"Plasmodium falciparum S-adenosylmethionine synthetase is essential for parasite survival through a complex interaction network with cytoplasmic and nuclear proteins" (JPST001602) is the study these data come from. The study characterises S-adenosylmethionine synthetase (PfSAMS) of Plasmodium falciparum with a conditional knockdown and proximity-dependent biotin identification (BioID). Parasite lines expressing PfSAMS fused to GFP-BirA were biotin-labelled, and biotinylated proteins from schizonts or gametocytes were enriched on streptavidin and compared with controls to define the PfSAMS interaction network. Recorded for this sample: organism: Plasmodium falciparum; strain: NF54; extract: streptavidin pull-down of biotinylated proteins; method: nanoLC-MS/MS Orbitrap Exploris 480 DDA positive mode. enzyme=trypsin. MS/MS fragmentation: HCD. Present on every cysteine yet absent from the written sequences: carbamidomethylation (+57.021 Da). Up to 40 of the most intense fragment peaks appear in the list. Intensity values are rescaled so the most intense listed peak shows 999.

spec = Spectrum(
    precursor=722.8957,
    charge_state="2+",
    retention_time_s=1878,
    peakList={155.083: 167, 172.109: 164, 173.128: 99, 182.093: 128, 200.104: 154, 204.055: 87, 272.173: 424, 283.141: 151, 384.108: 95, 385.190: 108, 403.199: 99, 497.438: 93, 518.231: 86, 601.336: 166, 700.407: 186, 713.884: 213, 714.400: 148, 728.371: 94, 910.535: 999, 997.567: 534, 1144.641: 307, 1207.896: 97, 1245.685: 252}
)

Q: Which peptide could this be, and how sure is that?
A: QATFSPIVTVEPR
Estimated probability: 99%

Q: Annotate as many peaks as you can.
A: y8 at 910.54; y9 at 997.57; y2 at 272.17; y10 at 1144.64; y11 at 1245.69; prec-H2O++ at 713.88; y6 at 700.41; y5 at 601.34; a2 at 172.11; b2 at 200.10; b3-H2O at 283.14; b2-H2O at 182.09; b7-NH3 at 728.37; b5-NH3 at 518.23

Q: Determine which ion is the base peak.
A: That peak, m/z 910.535, is y8: the last 8 residues (PIVTVEPR), charge 1+.

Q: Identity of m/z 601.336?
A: The peak at m/z 601.336 belongs to y5, i.e. the last 5 residues (TVEPR), charge 1+.

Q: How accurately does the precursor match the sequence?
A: Expected m/z 722.8934; deviation +3.2 ppm.